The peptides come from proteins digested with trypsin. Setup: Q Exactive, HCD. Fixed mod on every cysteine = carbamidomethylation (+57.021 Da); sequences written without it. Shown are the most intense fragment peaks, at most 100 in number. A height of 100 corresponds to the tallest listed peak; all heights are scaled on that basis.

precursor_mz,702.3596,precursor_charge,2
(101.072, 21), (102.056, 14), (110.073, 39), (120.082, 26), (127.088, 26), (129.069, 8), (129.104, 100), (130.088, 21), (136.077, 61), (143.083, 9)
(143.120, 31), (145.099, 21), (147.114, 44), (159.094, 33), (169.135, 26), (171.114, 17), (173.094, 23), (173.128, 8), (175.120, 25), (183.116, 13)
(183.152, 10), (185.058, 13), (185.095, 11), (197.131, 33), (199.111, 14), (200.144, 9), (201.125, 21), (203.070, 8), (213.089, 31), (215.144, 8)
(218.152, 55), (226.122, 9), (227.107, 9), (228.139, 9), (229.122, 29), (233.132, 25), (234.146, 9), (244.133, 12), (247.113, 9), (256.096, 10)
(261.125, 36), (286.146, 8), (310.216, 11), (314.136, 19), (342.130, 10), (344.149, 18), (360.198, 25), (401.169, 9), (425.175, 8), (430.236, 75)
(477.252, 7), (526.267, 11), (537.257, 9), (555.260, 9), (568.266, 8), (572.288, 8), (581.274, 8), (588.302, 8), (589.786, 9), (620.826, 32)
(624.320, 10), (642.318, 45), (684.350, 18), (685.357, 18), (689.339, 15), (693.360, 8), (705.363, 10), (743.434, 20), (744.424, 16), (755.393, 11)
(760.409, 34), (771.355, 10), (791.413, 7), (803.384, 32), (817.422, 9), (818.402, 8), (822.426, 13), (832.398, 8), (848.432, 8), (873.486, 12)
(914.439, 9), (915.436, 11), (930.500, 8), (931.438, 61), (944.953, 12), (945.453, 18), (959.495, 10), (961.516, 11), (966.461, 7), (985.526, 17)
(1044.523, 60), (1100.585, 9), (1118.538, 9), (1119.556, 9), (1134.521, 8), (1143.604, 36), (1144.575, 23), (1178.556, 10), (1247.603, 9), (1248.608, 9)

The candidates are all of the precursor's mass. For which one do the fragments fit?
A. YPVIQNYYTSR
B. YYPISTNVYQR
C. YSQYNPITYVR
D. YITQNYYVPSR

A

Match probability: 99%
Peak assignments: y1 175.120; y4 526.267; y5 689.339; y6 803.384; y7 931.438; y8 1044.523; y9 1143.604; y9 2+ 572.288; y10 2+ 620.826; b2 261.125; b3 360.198; a2 233.132; precursor-H2O 2+ 693.360; internal PVI 310.216; imm. Q 101.072; imm. Y 136.077